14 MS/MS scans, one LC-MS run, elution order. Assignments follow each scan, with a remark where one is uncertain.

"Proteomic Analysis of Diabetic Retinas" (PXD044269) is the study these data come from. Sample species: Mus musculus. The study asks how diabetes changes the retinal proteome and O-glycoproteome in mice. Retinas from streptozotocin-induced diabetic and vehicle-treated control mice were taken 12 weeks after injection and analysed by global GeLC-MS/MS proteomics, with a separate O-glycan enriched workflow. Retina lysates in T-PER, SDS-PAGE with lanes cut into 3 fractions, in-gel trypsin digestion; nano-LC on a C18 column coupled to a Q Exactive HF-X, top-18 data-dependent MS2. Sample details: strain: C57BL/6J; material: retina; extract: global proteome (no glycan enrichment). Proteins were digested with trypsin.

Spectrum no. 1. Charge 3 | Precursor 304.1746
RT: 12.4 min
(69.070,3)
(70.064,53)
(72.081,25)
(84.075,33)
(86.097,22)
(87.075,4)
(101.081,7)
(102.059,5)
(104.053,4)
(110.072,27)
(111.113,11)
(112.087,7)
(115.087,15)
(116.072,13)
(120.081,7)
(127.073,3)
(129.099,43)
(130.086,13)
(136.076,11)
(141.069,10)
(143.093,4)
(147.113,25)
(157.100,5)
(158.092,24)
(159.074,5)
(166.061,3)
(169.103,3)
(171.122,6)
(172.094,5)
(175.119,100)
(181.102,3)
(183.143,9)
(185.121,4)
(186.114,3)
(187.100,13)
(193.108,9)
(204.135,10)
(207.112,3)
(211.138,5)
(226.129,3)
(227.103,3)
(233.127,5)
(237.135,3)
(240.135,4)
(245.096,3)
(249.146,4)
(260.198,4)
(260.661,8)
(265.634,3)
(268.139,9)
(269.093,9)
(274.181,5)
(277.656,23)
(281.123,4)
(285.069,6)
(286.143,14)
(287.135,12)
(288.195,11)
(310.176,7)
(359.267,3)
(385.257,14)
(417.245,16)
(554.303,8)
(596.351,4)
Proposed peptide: no confident match

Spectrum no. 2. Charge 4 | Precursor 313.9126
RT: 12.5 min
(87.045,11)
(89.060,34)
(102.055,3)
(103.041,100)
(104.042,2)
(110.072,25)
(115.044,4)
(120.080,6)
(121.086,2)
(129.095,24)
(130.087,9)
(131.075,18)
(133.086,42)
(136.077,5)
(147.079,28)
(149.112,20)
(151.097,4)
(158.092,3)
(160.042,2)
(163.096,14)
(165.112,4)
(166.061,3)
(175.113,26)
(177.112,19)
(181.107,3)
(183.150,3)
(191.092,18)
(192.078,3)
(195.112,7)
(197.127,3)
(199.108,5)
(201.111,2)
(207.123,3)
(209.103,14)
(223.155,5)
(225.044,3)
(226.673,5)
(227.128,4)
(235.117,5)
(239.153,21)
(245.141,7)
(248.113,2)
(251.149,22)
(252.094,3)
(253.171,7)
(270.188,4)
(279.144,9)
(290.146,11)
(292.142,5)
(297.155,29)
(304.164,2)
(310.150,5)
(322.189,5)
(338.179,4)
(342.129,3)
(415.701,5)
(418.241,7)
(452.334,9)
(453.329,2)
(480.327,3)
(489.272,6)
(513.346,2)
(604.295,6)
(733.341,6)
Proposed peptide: TAHIPEDAKDR
Assignment confidence: 0.90
Could also be: n/a
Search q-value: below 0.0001 | Source protein: Retinol-binding protein 3 (Rbp3, P49194) | Residues: 998-1008
Fragment ions: y2 at 290.146, y3 at 418.241, y4 at 489.272, y4^2 at 245.141, y5 at 604.295, y6 at 733.341, y7^2 at 415.701, b3 at 310.150, y1-17 at 158.092, y3-17^2 at 201.111, b3-18 at 292.142, imm. E at 102.055, imm. H at 110.072

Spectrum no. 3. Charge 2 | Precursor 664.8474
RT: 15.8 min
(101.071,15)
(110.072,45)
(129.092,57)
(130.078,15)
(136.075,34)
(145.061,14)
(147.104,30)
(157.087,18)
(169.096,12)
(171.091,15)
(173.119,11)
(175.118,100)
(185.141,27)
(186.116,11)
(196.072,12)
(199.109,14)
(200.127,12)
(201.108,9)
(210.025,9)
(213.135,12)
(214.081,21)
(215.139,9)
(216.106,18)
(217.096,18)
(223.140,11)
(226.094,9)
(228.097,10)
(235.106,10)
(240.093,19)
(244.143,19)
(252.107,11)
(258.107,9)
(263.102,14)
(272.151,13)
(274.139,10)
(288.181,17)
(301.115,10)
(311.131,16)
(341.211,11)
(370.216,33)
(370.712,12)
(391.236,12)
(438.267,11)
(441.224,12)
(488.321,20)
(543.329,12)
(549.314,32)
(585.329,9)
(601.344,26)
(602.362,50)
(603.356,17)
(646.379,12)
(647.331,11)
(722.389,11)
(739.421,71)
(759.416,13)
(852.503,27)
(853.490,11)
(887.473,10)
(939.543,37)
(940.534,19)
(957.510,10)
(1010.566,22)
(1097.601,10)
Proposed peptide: GSSSASLHNSIIR
Assignment confidence: 0.99
Could also be: n/a
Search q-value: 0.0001 | Source protein: Sodium/potassium/calcium exchanger 1 (Slc24a1, Q91WD8) | Residues: 623-635
Fragment ions: y1 at 175.118, y4 at 488.321, y5 at 602.362, y6 at 739.421, y6^2 at 370.216, y7 at 852.503, y8 at 939.543, y9 at 1010.566, y10 at 1097.601, y10^2 at 549.314, b2 at 145.061, y5-17 at 585.329, y6-17 at 722.389, b3-18 at 214.081, b4-18 at 301.115, int HN at 252.107, imm. H at 110.072

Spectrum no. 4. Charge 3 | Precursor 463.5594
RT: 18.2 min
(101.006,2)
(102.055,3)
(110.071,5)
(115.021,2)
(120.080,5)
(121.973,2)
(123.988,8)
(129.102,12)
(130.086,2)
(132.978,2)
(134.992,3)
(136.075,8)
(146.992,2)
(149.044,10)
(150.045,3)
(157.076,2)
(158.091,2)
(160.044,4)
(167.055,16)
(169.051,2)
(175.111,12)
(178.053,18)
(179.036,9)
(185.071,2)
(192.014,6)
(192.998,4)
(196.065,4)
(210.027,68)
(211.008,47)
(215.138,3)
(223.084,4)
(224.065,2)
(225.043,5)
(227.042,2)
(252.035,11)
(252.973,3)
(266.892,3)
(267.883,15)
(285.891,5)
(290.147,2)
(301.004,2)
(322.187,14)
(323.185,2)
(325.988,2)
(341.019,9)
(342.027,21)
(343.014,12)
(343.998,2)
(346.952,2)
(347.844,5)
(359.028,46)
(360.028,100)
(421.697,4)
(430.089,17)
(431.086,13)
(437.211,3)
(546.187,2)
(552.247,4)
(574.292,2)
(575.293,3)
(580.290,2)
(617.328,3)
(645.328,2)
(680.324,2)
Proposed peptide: M[Oxidation]RIYEKDDFR
Assignment confidence: 0.90
Could also be: n/a
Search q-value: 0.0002 | Source protein: Gamma-crystallin B (Crygb, P04344) | Residues: 91-100
Fragment ions: y2 at 322.187, y3 at 437.211, y4 at 552.247, y5 at 680.324, b4 at 580.290, y1-17 at 158.091, imm. E at 102.055, imm. F at 120.080, imm. Y at 136.075

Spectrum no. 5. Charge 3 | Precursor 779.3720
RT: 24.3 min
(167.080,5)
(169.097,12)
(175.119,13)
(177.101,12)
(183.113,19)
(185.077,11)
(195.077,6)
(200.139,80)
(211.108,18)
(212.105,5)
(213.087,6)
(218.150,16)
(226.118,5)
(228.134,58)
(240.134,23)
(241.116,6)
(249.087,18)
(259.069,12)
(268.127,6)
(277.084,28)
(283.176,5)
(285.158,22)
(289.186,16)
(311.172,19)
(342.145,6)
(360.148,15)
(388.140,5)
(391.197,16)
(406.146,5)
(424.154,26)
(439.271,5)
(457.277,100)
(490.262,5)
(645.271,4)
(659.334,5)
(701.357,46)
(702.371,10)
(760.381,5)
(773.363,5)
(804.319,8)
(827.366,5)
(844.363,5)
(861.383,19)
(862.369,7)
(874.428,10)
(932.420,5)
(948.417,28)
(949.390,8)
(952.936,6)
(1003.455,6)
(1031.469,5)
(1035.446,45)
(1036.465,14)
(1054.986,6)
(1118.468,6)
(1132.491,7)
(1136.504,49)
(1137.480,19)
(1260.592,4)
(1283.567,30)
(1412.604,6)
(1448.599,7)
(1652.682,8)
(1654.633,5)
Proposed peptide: NLGFGGGSEEKKEEGGTSDPAAAK
Assignment confidence: 0.99
Could also be: n/a
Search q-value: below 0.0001 | Source protein: Complexin-4 (Cplx4, Q80WM3) | Residues: 15-38
Fragment ions: y2 at 218.150, y3 at 289.186, y5 at 457.277, y7 at 659.334, y8 at 760.381, y10 at 874.428, y11 at 1003.455, y12 at 1132.491, y13 at 1260.592, y20^2 at 952.936, y22^2 at 1054.986, b2 at 228.134, b3 at 285.158, b10 at 948.417, b2-17 at 211.108, b3-17 at 268.127, a2 at 200.139, precursor-18^3 at 773.363, int PAA at 240.134, int PAAA at 311.172

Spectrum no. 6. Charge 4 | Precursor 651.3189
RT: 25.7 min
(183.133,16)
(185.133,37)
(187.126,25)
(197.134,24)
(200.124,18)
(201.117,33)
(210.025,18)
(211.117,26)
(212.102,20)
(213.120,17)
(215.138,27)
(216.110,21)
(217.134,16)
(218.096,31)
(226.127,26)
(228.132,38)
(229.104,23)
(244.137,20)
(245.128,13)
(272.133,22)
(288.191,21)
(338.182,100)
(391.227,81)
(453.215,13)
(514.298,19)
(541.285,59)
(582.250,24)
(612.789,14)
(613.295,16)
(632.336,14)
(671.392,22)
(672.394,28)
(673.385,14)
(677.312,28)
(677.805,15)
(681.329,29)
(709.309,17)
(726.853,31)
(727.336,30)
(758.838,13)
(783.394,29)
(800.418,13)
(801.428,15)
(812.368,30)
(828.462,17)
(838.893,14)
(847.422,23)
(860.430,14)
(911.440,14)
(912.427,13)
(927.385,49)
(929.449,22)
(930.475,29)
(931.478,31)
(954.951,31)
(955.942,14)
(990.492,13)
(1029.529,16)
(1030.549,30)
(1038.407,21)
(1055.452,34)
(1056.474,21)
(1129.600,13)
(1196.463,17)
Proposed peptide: VQTSTLSQQLVEM[Oxidation]EAERDHAASR
Assignment confidence: 0.60
Could also be: n/a
Fragment ions: y5 at 541.285, y12^2 at 709.309, y13^2 at 758.838, b2 at 228.132, y2-18 at 244.137, y2-17 at 245.128, y12-64^2 at 677.312

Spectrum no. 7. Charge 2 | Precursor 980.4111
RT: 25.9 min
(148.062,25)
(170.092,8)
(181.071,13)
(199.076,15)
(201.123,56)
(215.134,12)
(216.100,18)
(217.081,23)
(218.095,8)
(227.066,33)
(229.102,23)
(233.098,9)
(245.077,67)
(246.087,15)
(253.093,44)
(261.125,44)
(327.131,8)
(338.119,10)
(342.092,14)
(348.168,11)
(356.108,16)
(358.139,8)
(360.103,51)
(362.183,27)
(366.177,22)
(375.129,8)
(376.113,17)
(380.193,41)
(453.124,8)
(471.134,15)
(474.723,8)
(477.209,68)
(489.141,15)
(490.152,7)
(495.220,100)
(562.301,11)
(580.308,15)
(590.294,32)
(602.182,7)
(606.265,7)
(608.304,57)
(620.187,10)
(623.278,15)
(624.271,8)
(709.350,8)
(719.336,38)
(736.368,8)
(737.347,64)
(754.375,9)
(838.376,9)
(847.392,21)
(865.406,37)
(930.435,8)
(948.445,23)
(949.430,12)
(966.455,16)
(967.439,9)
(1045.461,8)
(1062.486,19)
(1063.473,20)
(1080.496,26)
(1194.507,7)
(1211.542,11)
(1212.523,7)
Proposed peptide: EIHDLEQTNMEDEDIE
Assignment confidence: 0.99
Could also be: n/a
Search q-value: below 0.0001 | Source protein: Phosducin (Pdc, Q9QW08) | Residues: 229-244
Fragment ions: y1 at 148.062, b3 at 380.193, b4 at 495.220, b5 at 608.304, b6 at 737.347, b7 at 865.406, b8 at 966.455, b9 at 1080.496, b10 at 1211.542, b3-18 at 362.183, b4-18 at 477.209, b5-18 at 590.294, b6-18 at 719.336, b7-18 at 847.392, b8-18 at 948.445, b8-17 at 949.430, b8-18^2 at 474.723, b9-18 at 1062.486, b9-17 at 1063.473, b10-17 at 1194.507, a5 at 580.308, a6 at 709.350, int TN at 216.100, int ED-28 at 217.081, int ED-18 at 227.066, int ED at 245.077, int HD at 253.093, int DED-18 at 342.092, int DED at 360.103, int IHD at 366.177

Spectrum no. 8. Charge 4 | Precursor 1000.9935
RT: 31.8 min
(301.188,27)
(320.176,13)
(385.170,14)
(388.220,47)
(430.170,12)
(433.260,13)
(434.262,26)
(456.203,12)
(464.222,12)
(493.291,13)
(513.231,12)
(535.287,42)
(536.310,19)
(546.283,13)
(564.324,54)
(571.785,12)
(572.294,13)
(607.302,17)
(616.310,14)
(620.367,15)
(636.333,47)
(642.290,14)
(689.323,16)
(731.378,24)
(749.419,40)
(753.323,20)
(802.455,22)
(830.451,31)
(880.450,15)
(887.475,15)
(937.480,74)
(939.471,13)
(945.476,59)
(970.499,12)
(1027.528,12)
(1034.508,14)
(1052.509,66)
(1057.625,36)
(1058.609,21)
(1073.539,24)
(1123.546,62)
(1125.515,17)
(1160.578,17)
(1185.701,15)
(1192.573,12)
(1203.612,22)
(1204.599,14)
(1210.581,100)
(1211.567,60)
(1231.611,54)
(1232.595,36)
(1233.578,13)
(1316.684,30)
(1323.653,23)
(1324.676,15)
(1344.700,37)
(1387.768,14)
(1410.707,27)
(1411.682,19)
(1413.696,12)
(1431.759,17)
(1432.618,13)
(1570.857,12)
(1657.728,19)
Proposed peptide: KVQHAPPEM[Oxidation]GPQPSAEASWQFFM[Oxidation]SDKPLNLSVSLSK
Assignment confidence: 0.90
Could also be: n/a
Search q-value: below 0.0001 | Source protein: S-arrestin (Sag, P20443) | Residues: 177-212
Fragment ions: y4 at 434.262, y6 at 620.367, y10 at 1057.625, y13 at 1387.768, b4 at 493.291, b5 at 564.324, b8 at 887.475, b9 at 1034.508, b13 at 1413.696, y8-17 at 830.451, y17-17^2 at 970.499, b10-64 at 1027.528
Probably co-isolated: YRLPSNVDQSALSC[Carbamidomethyl]SLSADGMLTFSGPK, 3+, precursor 1001.15. Ions: y3 at 301.188, y4 at 388.220, y5 at 535.287, y6 at 636.333, y7 at 749.419, y9 at 937.480, b8 at 945.476, y10 at 1052.509, b9 at 1073.539, y11 at 1123.546, b10 at 1160.578, y12 at 1210.581, b11 at 1231.611, y13 at 1323.653, b12 at 1344.700

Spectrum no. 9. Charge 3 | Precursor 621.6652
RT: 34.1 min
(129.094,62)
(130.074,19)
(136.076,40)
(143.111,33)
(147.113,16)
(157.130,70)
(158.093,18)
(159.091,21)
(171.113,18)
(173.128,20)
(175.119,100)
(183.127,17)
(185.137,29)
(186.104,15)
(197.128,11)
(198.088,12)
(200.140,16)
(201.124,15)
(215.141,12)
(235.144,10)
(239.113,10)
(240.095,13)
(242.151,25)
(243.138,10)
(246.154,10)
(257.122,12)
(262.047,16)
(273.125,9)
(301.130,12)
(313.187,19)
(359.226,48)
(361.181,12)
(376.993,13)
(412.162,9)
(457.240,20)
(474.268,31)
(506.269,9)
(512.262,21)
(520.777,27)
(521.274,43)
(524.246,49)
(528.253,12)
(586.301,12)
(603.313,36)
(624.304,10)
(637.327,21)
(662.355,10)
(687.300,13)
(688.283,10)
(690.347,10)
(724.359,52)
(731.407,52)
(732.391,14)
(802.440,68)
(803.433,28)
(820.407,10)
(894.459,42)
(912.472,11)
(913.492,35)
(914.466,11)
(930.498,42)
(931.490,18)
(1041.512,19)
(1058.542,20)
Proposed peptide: VANWGIQSLGLSLYADR
Assignment confidence: 0.99
Could also be: n/a
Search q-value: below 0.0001 | Source protein: Retinal-specific phospholipid-transporting ATPase ABCA4 (Abca4, O35600) | Residues: 2049-2065
Fragment ions: y1 at 175.119, y3 at 361.181, y4 at 524.246, y5 at 637.327, y6 at 724.359, y8 at 894.459, b2 at 171.113, b5 at 528.253, y1-17 at 158.093, y7-17 at 820.407, y11-17^2 at 603.313, b6-17 at 624.304, imm. Y at 136.076, imm. W at 159.091

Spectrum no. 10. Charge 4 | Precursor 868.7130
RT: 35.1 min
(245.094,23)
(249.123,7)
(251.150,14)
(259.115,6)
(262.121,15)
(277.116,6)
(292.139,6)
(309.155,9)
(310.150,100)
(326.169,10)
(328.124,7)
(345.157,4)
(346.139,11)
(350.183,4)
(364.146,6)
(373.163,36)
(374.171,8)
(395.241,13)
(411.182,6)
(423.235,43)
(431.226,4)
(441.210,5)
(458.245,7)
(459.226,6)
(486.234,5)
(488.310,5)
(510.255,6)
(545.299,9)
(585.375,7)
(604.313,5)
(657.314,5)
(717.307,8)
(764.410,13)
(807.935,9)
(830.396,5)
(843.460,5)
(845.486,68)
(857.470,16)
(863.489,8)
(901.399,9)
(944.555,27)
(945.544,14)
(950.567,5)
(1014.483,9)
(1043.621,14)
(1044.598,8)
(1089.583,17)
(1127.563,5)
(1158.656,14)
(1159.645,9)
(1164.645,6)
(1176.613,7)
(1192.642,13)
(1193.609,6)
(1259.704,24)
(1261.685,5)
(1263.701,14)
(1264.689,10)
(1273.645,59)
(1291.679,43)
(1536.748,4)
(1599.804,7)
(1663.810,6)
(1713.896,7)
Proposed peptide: TAHIPEDAKDRIPGIVPM[Oxidation]QIPSPEVFEDLIK
Assignment confidence: 0.90
Could also be: n/a
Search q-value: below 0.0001 | Source protein: Retinol-binding protein 3 (Rbp3, P49194) | Residues: 998-1028
Fragment ions: y4 at 488.310, y6 at 764.410, y7 at 863.489, y9 at 1089.583, y9^2 at 545.299, y10 at 1176.613, b3 at 310.150, b4 at 423.235, b15^2 at 807.935, b16^2 at 857.470, y7-18 at 845.486, b3-18 at 292.139, a4 at 395.241, int PM[Oxidation] at 245.094, int FE-28 at 249.123, int HI at 251.150, int FE at 277.116, int PEV at 326.169, int PSPEV at 510.255, int PEVFED at 717.307

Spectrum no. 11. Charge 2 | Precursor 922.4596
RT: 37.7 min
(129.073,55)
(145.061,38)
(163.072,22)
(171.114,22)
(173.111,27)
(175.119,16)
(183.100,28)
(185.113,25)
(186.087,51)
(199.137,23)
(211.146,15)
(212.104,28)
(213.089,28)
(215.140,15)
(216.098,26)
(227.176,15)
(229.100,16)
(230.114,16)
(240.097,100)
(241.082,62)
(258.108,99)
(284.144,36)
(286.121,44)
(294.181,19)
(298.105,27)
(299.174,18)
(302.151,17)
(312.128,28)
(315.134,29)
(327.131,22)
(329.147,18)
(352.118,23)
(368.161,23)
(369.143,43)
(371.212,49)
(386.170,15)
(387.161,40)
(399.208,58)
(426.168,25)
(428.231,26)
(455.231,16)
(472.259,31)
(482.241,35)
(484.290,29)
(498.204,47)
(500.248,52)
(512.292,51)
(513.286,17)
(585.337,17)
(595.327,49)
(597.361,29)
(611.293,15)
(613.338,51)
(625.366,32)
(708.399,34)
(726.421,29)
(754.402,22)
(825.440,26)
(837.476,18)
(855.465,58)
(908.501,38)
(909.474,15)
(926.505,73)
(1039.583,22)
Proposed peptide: TPMGLLLEALGQEQEAGS
Assignment confidence: 0.90
Could also be: n/a
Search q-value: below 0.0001
Fragment ions: y2 at 163.072, b5 at 500.248, b6 at 613.338, b7 at 726.421, b8 at 855.465, b9 at 926.505, b10 at 1039.583, y2-18 at 145.061, y3-18 at 216.098, b5-18 at 482.241, b6-18 at 595.327, b7-18 at 708.399, b9-18 at 908.501, a2 at 171.114, a3 at 302.151, a5 at 472.259, int EAG-18 at 240.097, int EAG at 258.108, int PMG at 286.121, int QEA at 329.147, int QEQ at 386.170, int PMGL at 399.208, int PMGLL at 512.292

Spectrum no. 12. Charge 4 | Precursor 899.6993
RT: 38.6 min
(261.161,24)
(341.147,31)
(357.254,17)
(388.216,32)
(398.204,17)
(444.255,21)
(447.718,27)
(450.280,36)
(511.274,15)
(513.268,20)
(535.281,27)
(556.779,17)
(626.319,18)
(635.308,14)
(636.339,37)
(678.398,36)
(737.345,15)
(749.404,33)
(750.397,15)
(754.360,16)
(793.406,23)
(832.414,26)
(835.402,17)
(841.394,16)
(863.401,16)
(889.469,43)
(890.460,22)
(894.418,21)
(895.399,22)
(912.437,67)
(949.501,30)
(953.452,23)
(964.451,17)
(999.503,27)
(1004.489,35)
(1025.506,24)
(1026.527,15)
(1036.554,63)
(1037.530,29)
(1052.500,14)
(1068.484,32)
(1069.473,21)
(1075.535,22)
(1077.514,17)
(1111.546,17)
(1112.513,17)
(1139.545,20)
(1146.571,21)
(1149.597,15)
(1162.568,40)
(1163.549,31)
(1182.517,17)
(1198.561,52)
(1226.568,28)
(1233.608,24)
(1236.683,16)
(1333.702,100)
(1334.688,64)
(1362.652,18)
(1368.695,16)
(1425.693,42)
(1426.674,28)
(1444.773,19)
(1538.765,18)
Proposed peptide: TGALEGPEVDGFVKDMM[Oxidation]ELVQPSISGVDLDKFR
Assignment confidence: 0.45
Could also be: TGALEGPEVDGFVKDM[Oxidation]MELVQPSISGVDLDKFR (0.40)
Source protein: Secretagogin (Scgn, Q91WD9) | Residues: 214-246
Fragment ions (first sequence): y3 at 450.280, y5 at 678.398, y6 at 793.406, y8 at 949.501, y9 at 1036.554, y12 at 1333.702, y20^2 at 1162.568, y31^3 at 1146.571, b7 at 626.319, y6-18^2 at 388.216, y24-18^2 at 1362.652, b8-18 at 737.345
Probably co-isolated: LPSNVDQSALSC[Carbamidomethyl]SLSADGM[Oxidation]LTFSGPK, 3+, precursor 900.09. Ions: y5 at 535.281, b9 at 912.437, y12 at 1226.568, y14 at 1426.674

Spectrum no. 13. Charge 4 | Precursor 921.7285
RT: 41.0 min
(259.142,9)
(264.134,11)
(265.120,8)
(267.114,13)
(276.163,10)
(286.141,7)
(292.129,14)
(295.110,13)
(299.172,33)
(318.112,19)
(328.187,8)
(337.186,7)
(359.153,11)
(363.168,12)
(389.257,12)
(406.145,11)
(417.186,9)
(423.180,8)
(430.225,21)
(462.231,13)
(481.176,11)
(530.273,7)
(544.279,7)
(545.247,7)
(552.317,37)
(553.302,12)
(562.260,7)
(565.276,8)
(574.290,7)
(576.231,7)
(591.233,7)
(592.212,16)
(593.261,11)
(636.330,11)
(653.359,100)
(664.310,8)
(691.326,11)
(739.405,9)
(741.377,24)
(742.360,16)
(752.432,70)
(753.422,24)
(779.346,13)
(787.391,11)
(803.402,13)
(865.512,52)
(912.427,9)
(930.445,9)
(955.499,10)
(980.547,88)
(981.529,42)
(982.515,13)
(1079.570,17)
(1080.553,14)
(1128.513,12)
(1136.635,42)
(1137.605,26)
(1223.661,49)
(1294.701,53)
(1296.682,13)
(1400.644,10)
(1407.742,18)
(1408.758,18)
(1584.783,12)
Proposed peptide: VAQYMADVLEDSKDKVQENLLASGVDLVTYITR
Assignment confidence: 0.90
Could also be: n/a
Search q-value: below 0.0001 | Source protein: V-type proton ATPase subunit C 1 (Atp6v1c1, Q9Z1G3) | Residues: 72-104
Fragment ions: y2 at 276.163, y3 at 389.257, y4 at 552.317, y5 at 653.359, y6 at 752.432, y7 at 865.512, y8 at 980.547, y10 at 1136.635, y11 at 1223.661, y12 at 1294.701, b3 at 299.172, b4 at 462.231, b6 at 664.310, b7 at 779.346, b15^3 at 565.276, y2-17 at 259.142, y5-17 at 636.330, int QY-28 at 264.134, int TY at 265.120, int YM-28 at 267.114, int ADV at 286.141, int QY at 292.129, int YM at 295.110, int MAD at 318.112, int DVL at 328.187, int AQY at 363.168, int YMAD at 481.176

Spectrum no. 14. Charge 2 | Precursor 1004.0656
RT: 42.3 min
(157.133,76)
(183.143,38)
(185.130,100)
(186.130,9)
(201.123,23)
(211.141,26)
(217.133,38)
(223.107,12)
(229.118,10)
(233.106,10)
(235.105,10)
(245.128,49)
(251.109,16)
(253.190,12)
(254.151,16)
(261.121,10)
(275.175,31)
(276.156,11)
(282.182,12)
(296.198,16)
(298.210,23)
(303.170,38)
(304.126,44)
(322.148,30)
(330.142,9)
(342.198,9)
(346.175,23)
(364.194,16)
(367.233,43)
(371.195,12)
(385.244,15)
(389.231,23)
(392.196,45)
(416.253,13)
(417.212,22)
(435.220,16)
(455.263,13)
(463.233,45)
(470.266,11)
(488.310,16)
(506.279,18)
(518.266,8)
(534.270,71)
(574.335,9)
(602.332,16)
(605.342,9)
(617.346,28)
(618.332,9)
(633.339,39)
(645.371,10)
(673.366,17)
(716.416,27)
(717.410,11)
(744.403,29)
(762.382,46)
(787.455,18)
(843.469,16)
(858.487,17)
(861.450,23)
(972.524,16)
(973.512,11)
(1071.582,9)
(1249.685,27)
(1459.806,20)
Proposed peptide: ALLSYPLPFFAAVEVLEK
Assignment confidence: 0.99
Could also be: n/a
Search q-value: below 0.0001 | Source protein: Vesicular inhibitory amino acid transporter (Slc32a1, O35633) | Residues: 390-407
Fragment ions: y2 at 276.156, y4 at 488.310, y5 at 617.346, y6 at 716.416, y7 at 787.455, y8 at 858.487, y11 at 1249.685, y13 at 1459.806, b2 at 185.130, b3 at 298.210, b4 at 385.244, b6 at 645.371, y12-17^2 at 673.366, b4-18 at 367.233, a2 at 157.133, int AAVE at 371.195, int PFF at 392.196, int PLPF at 455.263, int PFFA at 463.233, int PFFAA at 534.270, int PLPFF at 602.332, int PFFAAV at 633.339